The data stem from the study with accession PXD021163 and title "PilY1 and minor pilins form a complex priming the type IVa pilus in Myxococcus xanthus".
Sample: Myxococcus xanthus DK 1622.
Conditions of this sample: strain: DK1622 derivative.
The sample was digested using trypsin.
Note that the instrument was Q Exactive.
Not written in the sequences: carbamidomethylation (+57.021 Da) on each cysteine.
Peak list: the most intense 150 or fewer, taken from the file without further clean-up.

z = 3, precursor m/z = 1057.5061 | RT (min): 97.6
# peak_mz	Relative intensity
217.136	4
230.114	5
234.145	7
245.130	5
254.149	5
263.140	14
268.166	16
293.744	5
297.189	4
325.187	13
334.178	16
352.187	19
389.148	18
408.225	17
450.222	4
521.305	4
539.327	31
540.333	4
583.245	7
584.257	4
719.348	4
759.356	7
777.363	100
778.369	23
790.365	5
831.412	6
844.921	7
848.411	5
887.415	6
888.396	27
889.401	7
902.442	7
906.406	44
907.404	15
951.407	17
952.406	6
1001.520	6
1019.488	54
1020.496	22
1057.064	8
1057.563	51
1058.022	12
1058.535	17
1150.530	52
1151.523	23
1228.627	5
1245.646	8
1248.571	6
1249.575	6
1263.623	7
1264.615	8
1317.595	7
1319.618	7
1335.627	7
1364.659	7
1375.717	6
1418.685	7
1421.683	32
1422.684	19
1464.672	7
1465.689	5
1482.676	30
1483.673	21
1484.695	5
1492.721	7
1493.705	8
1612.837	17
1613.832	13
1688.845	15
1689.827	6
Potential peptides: {"LM(+15.99)DYGFHAPTVSFPVAGTLMIEPTESESK": "confident, 98%"}
Molecular formula: C142H216N32O46S2 | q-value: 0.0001 | Source protein: Glycine dehydrogenase (decarboxylating) (gcvP, Q1D7X2) | Location: 839-867 | Organism: Myxococcus xanthus | Order taken from the database: L1-A8, P9-V11, S12-F13, P23-E25, S26-E27, S28-K29
Interpreted peaks:
777.363 y7
1019.488 y9
1150.530 y10
906.406 y8
1421.683 y13
1482.676 b13
888.396 y8-H2O
1151.523 y10 iso1
778.369 y7 iso1
1020.496 y9 iso1
1483.673 b13 iso1
1422.684 y13 iso1
951.407 b8
334.178 internal VSF
268.166 internal PVA
1688.845 y16
907.404 y8 iso1
325.187 internal PVAG
234.145 y2
889.401 y8-H2O iso1
1317.595 b12-H2O
759.356 y7-H2O
1263.623 y11
1492.721 y14
1464.672 b13-H2O
1364.659 y12
844.921 y16++
1248.571 b11
1249.575 b11 iso1
952.406 b8 iso1
230.114 internal AGT
790.365 b14++
245.130 internal FP
450.222 y4
217.136 internal FP-CO